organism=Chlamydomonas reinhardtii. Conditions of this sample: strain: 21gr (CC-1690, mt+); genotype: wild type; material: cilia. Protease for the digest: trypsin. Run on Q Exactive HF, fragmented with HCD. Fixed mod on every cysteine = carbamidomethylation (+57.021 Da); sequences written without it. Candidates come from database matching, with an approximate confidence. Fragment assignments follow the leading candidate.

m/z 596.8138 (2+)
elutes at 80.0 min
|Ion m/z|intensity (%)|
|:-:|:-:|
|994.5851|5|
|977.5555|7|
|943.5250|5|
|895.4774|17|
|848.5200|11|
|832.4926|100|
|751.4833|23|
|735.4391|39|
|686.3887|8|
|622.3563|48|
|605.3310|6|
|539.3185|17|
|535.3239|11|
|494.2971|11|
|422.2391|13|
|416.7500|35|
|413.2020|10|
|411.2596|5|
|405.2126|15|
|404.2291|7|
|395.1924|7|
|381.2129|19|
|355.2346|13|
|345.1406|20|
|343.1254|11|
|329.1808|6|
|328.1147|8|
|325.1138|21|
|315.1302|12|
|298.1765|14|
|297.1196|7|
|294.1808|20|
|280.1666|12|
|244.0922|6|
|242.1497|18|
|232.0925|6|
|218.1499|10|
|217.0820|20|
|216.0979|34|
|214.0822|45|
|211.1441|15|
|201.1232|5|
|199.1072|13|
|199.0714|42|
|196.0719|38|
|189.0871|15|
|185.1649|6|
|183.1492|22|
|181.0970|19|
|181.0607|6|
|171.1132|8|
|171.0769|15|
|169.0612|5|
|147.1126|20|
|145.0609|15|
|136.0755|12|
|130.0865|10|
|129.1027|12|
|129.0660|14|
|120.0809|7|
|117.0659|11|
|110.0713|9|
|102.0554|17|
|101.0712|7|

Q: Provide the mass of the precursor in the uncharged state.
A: In daltons, 1191.613, from (m/z − 1.00728) × 2.

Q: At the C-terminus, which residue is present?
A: Lysine [K].

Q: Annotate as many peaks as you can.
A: y1+ at 147.11, y2+ at 294.18, y3+ at 422.24, y4+ at 535.32, y5+ at 622.36, y6+ at 735.44, y7+ at 832.49, y7++ at 416.75, b2+ at 145.06, b3+ at 232.09, y1-H2O+ at 129.10, y1-NH3+ at 130.09, y3-H2O+ at 404.23, y3-NH3+ at 405.21, y5-NH3+ at 605.33, y8-H2O+ at 943.53, b3-H2O+ at 214.08, b4-H2O+ at 343.13, a2+ at 117.07, internal PLS-H2O at 280.17, internal PLS at 298.18, internal SLQ at 329.18, internal PLSL at 411.26, internal PLSLQ at 539.32, internal PLSLQF at 686.39, imm Q at 101.07, imm E at 102.06, imm F at 120.08

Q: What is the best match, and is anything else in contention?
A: GSSEPLSLQFK
Confidence: 0.99
Also possible: none in contention
Likely interfering peptide: TNEILQIYAK, charge 2, m/z 596.83; its peaks: b2+ at 216.10, y2+ at 218.15, b3+ at 345.14, y3+ at 381.21, y4+ at 494.30, y7+ at 848.52